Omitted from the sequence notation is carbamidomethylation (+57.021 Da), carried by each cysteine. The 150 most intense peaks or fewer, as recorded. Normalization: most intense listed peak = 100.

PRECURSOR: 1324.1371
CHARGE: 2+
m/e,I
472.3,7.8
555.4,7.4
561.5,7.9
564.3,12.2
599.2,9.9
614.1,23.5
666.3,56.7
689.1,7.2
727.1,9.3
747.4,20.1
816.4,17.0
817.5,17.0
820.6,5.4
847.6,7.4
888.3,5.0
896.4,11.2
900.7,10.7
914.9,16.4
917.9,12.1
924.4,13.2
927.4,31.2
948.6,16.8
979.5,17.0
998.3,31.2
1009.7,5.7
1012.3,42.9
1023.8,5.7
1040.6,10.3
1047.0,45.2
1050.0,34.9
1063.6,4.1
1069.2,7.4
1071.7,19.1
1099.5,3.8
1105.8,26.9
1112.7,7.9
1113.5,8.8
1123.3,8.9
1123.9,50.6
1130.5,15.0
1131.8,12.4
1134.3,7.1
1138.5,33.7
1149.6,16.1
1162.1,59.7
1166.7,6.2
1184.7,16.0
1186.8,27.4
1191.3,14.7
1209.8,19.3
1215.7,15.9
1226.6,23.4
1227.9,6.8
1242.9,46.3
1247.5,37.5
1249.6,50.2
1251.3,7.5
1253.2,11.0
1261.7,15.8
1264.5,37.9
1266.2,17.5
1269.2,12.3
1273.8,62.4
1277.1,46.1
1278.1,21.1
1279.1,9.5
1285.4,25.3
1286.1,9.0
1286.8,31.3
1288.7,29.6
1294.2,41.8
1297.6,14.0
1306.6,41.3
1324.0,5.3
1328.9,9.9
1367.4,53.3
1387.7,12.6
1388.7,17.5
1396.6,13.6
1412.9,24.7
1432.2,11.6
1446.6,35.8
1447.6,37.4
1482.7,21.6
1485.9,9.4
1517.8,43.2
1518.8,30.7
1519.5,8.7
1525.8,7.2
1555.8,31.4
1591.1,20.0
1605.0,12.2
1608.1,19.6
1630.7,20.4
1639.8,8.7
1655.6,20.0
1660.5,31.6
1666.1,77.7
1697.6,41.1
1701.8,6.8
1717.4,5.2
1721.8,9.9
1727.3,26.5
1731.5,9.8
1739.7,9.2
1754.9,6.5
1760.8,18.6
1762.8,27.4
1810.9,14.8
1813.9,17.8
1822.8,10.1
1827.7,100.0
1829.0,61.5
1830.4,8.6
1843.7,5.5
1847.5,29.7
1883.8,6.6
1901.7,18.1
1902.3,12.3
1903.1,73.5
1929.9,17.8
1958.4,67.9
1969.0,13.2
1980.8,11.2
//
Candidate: VNASYGLDPNVANAIMEAAQEVADGK (good, 90%)
Mods: none
Chemical formula: C112H179N31O41S
Calculated mass: 2646.2595 Da
Precursor error: +0.0 ppm
Cleavages seen: 8 of 25
Source protein: fumarate hydratase (KP509_28G057900, A0A8T2REF4)
Protein positions: 96-121
Precursor neutral mass: 2646.260 Da
Identified fragments: 472.3 y5-NH3+, 564.3 a6+, 888.3 y9+, 1112.7 b11-H2O+, 1113.5 b11-NH3+, 1130.5 b11+, 1138.5 y22++, 1184.7 b12-NH3+, 1261.7 y12+, 1297.6 b13-H2O+, 1446.6 y14+, 1447.6 y14+ isotope, 1482.7 b15-NH3+, 1517.8 y15+, 1518.8 y15+ isotope, 1630.7 b16+, 1810.9 y18-NH3+, 1827.7 y18+, 1883.8 b19-H2O+, 1901.7 b19+

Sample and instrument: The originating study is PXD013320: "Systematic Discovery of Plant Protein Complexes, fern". The sample is from Ceratopteris richardii. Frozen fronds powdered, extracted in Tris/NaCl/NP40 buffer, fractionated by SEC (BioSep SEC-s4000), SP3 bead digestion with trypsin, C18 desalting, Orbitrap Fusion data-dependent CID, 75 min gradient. Conditions of this sample: run type: fraction series; material: frond extract; extract: native extract, size exclusion chromatography. Cleavage enzyme: trypsin. The mass spectrometer used for acquisition was Orbitrap Fusion. Fragment masses are of low resolution, good to about 0.5 m/z.